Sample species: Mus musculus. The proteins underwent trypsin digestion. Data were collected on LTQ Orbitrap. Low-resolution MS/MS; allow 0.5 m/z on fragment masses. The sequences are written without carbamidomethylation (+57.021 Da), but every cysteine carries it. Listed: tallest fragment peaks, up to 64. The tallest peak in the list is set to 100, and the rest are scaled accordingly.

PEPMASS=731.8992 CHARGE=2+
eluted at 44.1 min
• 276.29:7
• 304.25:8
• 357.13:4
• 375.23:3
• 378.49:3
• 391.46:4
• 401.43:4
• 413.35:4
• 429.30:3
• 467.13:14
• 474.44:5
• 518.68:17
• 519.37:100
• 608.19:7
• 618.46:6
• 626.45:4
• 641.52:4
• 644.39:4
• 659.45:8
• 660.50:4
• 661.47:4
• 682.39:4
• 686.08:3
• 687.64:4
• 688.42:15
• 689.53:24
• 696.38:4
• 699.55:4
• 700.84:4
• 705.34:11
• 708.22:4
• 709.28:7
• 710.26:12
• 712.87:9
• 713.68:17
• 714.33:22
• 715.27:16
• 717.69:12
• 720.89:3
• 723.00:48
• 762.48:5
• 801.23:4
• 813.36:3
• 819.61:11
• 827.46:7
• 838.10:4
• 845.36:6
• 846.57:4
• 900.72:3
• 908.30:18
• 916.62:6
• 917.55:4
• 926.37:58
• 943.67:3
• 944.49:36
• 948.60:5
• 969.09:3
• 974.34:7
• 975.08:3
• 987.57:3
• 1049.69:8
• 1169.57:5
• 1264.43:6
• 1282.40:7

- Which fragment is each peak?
  y(4) (519.37), y(5) +V (618.46), y(6) +S (705.34), y(7) +G (762.48), y(8) +G (819.61), y(9) +E (948.60), y(10) +T (1049.69), y(14)(2+) (696.38), b(7) (644.39), b(10) +GGS (845.36), b(11) +V (944.49), b(13) +PQ (1169.57), y(2)-18 (276.29), y(6)-17 (688.42), b(7)-18 (626.45), b(10)-18 (827.46), b(11)-18 (926.37), precursor-18(2+) (723.00)

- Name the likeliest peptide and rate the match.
  #1 AIASATEGGSVPQIR(+6) (0.99)

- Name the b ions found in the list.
  b7, b10, b11 and b13.

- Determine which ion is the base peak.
  For m/z 519.37, the assignment is y(4): the last 4 residues (PQIR), charge 1+.